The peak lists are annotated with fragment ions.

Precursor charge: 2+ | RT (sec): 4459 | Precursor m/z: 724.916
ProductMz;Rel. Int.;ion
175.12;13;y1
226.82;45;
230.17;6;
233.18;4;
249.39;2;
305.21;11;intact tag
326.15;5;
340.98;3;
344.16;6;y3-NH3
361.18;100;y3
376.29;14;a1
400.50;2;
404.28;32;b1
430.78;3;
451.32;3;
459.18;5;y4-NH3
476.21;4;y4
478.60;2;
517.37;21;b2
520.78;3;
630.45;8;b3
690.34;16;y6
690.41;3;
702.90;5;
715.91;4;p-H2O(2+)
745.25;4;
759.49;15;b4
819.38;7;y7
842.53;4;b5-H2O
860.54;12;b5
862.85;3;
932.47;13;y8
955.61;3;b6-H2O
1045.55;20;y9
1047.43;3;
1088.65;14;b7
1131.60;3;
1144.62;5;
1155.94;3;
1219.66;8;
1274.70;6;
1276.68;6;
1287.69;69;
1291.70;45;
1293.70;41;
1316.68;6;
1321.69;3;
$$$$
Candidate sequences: {"[TMTpro]-VIIETLDGER": "secure"}
Modified residues: a TMTpro tag on the N-terminus
Molecular formula: C57[13C]7H110N14[15N]2O21
Calculated mass: 1447.8207 Da
Explained intensity: 52%
Backbone bonds with an ion: 8 of 9
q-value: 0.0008
Observed mass: 1447.817 Da
Order not shown by the fragments: G8-E9

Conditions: In terms of species, the sample is from Bdellovibrio bacteriovorus HD100. Sample details: strain: HD100 and K-12 MG1655; material: cell pellet; genotype: wild type; medium: Ca/HEPES buffer. The peptides result from digestion with trypsin. Recorded on Orbitrap Fusion Lumos.